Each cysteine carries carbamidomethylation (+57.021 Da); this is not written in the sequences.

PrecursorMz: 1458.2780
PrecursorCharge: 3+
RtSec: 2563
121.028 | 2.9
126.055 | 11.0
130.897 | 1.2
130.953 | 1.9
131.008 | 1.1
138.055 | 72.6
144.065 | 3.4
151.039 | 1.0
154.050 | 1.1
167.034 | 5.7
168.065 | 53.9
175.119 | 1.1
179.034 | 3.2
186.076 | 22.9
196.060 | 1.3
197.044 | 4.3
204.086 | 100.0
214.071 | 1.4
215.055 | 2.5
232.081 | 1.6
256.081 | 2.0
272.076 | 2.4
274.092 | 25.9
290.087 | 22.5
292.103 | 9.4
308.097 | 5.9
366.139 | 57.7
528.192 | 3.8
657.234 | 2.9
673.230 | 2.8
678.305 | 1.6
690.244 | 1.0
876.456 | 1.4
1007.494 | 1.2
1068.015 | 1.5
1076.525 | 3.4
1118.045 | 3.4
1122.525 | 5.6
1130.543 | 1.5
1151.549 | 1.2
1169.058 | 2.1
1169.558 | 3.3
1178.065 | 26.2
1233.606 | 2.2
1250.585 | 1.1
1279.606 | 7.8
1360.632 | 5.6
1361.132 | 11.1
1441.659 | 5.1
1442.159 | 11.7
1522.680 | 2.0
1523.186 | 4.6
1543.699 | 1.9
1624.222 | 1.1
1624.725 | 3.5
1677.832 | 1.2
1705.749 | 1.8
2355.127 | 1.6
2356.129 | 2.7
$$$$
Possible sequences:
1) YKGTAGNALMDGASQLVGEN(+2220.77)R 0.90
Monoisotopic mass: 4371.8052 Da; Cleavages seen: 6 of 20; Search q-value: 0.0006; Taxon: Mus musculus; Observed mass: 4371.812 Da
Annotated peaks:
175.119  y1
876.456  b9
1007.494  b10
1122.525  b11
1250.585  b13
1677.832  b17
138.055  HexNAc fragment
144.065  HexNAc fragment
168.065  HexNAc-2H2O
186.076  HexNAc-H2O
204.086  HexNAc
274.092  NeuAc-H2O
290.087  NeuGc-H2O
292.103  NeuAc
308.097  NeuGc
366.139  HexHexNAc
528.192  Hex2HexNAc
657.234  HexHexNAcNeuAc
1076.525  Y0²⁺
1178.065  Y1²⁺
1279.606  Y2²⁺
1360.632  Y3²⁺
1441.659  Y4²⁺
1522.680  Y5²⁺
2355.127  Y1
1361.132  Y3²⁺ iso1
1442.159  Y4²⁺ iso1
1523.186  Y5²⁺ iso1
2356.129  Y1 iso1

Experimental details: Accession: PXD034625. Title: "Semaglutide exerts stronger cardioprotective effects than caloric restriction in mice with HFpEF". The sample originates from Mus musculus. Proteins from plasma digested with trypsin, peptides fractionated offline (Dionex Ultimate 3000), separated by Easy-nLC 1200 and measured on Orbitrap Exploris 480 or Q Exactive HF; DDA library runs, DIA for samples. The sample: material: blood plasma. Proteolysis was carried out with trypsin. Fragmented using HCD.